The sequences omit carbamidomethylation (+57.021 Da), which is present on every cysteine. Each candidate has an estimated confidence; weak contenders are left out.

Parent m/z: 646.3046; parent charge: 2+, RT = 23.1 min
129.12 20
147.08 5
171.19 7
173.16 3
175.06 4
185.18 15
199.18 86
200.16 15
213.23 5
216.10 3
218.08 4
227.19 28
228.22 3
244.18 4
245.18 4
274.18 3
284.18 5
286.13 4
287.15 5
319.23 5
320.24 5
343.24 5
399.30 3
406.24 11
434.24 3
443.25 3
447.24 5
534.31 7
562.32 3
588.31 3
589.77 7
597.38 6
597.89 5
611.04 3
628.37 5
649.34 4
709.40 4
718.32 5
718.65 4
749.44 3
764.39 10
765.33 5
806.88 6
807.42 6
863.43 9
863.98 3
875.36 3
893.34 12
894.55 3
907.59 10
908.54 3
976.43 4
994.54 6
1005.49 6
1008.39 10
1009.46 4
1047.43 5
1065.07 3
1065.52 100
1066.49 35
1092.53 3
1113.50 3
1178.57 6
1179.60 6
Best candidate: LLGDEDDQSTAK
Confidence: 0.99
Chemical formula: C52H86N14O24
Precursor mass error: +0.5 ppm
Cleavages seen: 11 of 11
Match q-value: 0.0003
Measured neutral mass: 1290.595 Da
Labelled peaks: y1-H2O (129.12), y1 (147.08), a2 (199.18), y2 (218.08), b2 (227.19), b3 (284.18), y3 (319.23), b4 (399.30), y4 (406.24), y8++ (447.24), y5 (534.31), y11++ (589.77), y6 (649.34), y7 (764.39), y7 isotope (765.33), y8-H2O (875.36), y8 (893.34), y9 (1008.39), y9 isotope (1009.46), y10-H2O (1047.43), y10 (1065.52), y10 isotope (1066.49), y11 (1178.57), y11 isotope (1179.60)

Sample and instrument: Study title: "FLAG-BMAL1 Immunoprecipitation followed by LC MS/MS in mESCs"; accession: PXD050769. This sample is of Mus musculus origin. Experimental condition: strain: embryonic stem cells; material: nuclear extract; genotype: FLAG-BMAL1 expressing; treatment: anti-FLAG immunoprecipitation; extract: anti-FLAG pull-down, on-bead tryptic digest. The proteins were cleaved with trypsin. The peptide ions were fragmented by HCD; the mass spectrometer was LTQ Orbitrap. Low-resolution MS/MS; allow 0.5 m/z on fragment masses.